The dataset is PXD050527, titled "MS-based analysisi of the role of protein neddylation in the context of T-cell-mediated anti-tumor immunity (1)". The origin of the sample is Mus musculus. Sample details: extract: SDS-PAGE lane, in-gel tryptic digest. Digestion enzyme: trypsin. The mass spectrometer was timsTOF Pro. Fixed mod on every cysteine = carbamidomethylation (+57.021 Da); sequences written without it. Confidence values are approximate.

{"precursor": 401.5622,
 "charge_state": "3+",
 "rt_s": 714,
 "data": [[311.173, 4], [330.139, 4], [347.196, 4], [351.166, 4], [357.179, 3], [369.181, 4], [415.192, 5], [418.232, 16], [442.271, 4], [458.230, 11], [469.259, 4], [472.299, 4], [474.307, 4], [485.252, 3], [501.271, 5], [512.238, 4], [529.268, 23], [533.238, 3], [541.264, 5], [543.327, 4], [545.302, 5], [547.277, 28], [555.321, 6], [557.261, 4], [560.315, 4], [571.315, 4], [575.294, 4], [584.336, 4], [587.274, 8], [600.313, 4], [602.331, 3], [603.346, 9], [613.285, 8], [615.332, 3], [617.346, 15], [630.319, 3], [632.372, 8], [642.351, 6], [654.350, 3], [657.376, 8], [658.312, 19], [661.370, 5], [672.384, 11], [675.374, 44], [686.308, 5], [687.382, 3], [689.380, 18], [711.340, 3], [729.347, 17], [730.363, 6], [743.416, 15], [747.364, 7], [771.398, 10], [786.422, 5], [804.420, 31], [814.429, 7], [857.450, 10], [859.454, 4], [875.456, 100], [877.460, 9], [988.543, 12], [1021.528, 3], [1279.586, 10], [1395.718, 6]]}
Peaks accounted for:
y3	347.196
y4	418.232
y5	547.277
y6	675.374
y7	804.420
y8	875.456
y9	988.543
y10^2+	545.302
y5-18	529.268
y8-18	857.450
internal-IAEK	442.271
internal-AEKE	458.230
Leading candidate: LTIAEKEAEAK (0.99)
Mods: none; Theoretical neutral mass: 1201.6554 Da; Error: +7.8 ppm; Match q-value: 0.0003; From protein: Bifunctional glutamate/proline--tRNA ligase (Eprs1, Q8CGC7); Measured neutral mass: 1201.665 Da